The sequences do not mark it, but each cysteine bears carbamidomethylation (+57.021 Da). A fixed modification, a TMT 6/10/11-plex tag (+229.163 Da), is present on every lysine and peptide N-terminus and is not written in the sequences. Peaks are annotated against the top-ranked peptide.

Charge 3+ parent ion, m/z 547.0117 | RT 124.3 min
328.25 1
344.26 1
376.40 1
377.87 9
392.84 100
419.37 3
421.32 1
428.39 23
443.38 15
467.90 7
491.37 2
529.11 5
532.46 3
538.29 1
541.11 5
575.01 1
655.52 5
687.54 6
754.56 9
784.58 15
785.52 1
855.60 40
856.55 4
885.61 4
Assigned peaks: 376.40 = y1; 491.37 = y2; 687.54 = y4; 784.58 = y5; 392.84 = y5++; 885.61 = y6; 443.38 = y6++; 655.52 = b4; 754.56 = b5; 377.87 = b5++; 855.60 = b6; 428.39 = b6++; 419.37 = b6-H2O++; 467.90 = b7-H2O++; 785.52 = y5 iso1; 856.55 = b6 iso1
Call: AIQIVTPPVDK (confidence 0.99)
Modifications: only the fixed ones
Elemental formula: C70[13C]8H133N15[15N]2O20
Theoretical neutral mass: 1638.0122 Da
Bonds covered: 6 of 10
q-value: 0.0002
Protein match: Caspase-10 (CASP10, Q92851)
Residues: 193-203
Measured neutral mass: 1638.013 Da

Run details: Taxonomy: Homo sapiens. The sample: run type: fraction series; strain: Jurkat; material: cells; health: T-cell acute lymphoblastic leukemia cell line; time: 4 hours; tmt channels: vehicle (DMSO) x3, ALV1 1 µM, ALV2 1 µM; fraction: 16. Enzyme: trypsin. Peptides were fragmented with CID and the spectra were recorded on Orbitrap Fusion Lumos. Low-resolution MS/MS; allow 0.5 m/z on fragment masses.